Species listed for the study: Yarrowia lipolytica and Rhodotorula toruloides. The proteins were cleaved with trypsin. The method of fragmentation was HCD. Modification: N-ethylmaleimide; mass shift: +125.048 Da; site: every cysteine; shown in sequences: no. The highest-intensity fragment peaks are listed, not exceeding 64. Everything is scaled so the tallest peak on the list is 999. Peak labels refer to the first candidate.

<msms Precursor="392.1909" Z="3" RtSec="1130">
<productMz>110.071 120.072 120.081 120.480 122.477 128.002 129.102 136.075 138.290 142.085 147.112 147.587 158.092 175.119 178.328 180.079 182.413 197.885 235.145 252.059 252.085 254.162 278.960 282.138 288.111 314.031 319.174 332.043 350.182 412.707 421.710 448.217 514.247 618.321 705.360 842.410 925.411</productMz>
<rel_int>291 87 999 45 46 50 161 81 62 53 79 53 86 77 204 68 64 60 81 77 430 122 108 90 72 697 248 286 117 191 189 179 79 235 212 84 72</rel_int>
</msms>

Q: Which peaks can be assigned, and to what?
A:
175.119  y1
319.174  y3
448.217  y4
618.321  y6
705.360  y7
842.410  y8
421.710  y8^2
514.247  y10^2
158.092  y1-NH3
412.707  y8-H2O^2
925.411  b9-H2O
110.071  imm. H
120.081  imm. F

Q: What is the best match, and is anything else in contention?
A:
1) FGQHSGLESGR: almost certain, 99%

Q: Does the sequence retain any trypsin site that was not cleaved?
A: No missed sites.

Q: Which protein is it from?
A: Egghead protein (Zeste-white 4 protein), glycosyltransferase family 2 protein (Rt10032_c01g0358, A0A511K7L8, Rhodotorula toruloides), residues 171 to 181; number of other genes with the same peptide: 2.